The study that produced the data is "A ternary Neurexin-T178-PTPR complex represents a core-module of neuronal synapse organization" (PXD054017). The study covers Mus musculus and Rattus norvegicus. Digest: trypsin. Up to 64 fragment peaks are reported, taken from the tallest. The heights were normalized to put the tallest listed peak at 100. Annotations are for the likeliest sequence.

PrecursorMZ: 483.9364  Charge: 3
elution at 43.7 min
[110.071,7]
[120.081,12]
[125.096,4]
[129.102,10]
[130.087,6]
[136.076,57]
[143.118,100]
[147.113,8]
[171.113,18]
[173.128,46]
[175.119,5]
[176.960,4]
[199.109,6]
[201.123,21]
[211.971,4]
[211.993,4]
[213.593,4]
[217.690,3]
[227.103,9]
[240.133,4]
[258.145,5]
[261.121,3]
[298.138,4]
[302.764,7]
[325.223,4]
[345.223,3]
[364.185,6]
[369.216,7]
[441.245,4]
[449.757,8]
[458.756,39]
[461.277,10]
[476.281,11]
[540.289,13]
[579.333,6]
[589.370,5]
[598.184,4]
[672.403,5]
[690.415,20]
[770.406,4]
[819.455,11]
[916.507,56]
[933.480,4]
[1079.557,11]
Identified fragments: 147.11: y1 +K; 476.28: y4 +SNK; 589.37: y5 +L; 690.42: y6 +T; 819.46: y7 +E; 916.51: y8 +P; 458.76: y8 2+; 1079.56: y9 +Y; 540.29: y9 2+; 171.11: b2 +GI; 258.15: b3 +S; 129.10: y1-H2O; 130.09: y1-NH3; 672.40: y6-H2O; 449.76: y8-H2O 2+; 240.13: b3-H2O; 143.12: a2; 173.13: int IS-CO; 199.11: int PE-CO; 201.12: int IS; 227.10: int PE; 261.12: int YP; 364.19: int SIY; 136.08: imm(Y)
First choice: GISIYPETLSNKK - 0.99
Modified residues: none
Elemental formula: C65H108N16O21
Precursor mass error: -0.1 ppm
Intensity explained: 82%
Cleavages seen: 9 of 12
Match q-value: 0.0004